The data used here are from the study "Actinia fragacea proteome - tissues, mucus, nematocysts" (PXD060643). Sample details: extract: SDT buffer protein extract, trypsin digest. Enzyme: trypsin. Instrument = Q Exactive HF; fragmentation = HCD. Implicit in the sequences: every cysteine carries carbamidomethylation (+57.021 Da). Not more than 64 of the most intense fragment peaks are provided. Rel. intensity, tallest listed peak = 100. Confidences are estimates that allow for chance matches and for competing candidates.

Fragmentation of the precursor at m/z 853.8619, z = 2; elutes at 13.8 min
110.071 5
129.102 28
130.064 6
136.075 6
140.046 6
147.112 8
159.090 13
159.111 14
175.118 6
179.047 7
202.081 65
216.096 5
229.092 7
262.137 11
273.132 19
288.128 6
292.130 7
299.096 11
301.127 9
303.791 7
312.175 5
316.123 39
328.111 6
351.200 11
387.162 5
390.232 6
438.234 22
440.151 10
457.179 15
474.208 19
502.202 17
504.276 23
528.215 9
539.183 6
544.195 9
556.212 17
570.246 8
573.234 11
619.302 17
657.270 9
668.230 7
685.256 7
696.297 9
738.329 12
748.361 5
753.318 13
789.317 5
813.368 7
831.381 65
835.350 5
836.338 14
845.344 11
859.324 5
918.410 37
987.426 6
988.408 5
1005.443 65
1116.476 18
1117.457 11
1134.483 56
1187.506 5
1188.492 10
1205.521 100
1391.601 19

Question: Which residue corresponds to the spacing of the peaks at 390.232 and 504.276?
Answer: Gap: 114.044 | Match: asparagine (N) | Residue mass: 114.043

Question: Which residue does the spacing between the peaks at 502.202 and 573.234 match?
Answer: gap=71.032; residue=alanine (A); residue mass=71.037

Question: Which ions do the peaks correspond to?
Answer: 147.112: y1; 262.137: y2; 390.232: y3; 504.276: y4; 619.302: y5; 831.381: y7; 918.410: y8; 1005.443: y9; 1134.483: y10; 1205.521: y11; 1391.601: y12; 696.297: y12 2+; 753.318: y13 2+; 202.081: b2; 316.123: b3; 502.202: b4; 573.234: b5; 789.317: b7; 129.102: y1-H2O; 813.368: y7-H2O; 987.426: y9-H2O; 988.408: y9-NH3; 1116.476: y10-H2O; 1117.457: y10-NH3; 1187.506: y11-H2O; 1188.492: y11-NH3; 299.096: b3-NH3; 556.212: b5-NH3; 685.256: b6-NH3; 859.324: b8-NH3; 288.128: a3; 474.208: a4; 845.344: p-NH3 2+; 229.092: internal-NN; 273.132: internal-NW-CO; 301.127: internal-NW; 328.111: internal-PDD; 387.162: internal-WAE; 570.246: internal-PDDNK; 159.090: immonium W

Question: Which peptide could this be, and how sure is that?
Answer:
1. SNNWAESSPDDNKDK: 99%